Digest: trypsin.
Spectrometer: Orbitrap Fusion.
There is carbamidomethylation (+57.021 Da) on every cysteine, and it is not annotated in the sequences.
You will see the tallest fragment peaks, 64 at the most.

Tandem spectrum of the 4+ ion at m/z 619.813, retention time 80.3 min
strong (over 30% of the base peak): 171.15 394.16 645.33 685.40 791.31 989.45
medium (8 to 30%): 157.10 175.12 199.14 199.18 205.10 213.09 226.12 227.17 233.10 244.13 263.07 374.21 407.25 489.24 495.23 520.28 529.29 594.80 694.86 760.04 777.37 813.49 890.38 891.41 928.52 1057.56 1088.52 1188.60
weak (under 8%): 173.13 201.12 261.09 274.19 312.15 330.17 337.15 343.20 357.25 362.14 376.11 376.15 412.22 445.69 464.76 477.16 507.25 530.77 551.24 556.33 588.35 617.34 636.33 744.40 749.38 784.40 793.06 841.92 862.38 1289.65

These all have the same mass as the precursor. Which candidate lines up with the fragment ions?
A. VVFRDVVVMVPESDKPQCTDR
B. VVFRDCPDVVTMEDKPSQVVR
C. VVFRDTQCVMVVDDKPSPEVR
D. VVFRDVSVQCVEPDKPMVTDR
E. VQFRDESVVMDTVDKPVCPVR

B
Matched fragment ions of the b and y series: 5 for A, 25 for B, 6 for C, 7 for D and 4 for E.

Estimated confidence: confident, 99%
Matched peaks: 171.15 = a2, 173.13 = int VT-CO, 175.12 = y1, 199.14 = b2, 201.12 = int VT, 205.10 = int TM-CO, 213.09 = int PD, 233.10 = int TM, 244.13 = int DK, 261.09 = int ME, 274.19 = y2, 312.15 = int PDV, 343.20 = y6++, 362.14 = int TME, 376.11 = int MED, 407.25 = y7++, 412.22 = int PSQV, 464.76 = y8++, 477.16 = int TMED, 495.23 = b8++, 520.28 = y9-H2O++, 529.29 = y9++, 588.35 = y5, 594.80 = y10++, 617.34 = b5, 636.33 = y11-H2O++, 645.33 = y11++, 685.40 = y6, 694.86 = y12++, 744.40 = y13++, 749.38 = a6, 760.04 = y19+++, 777.37 = b6, 793.06 = y20+++, 813.49 = y7, 841.92 = y15-NH3++, 928.52 = y8, 989.45 = b8, 1057.56 = y9, 1088.52 = b9, 1188.60 = y10, 1289.65 = y11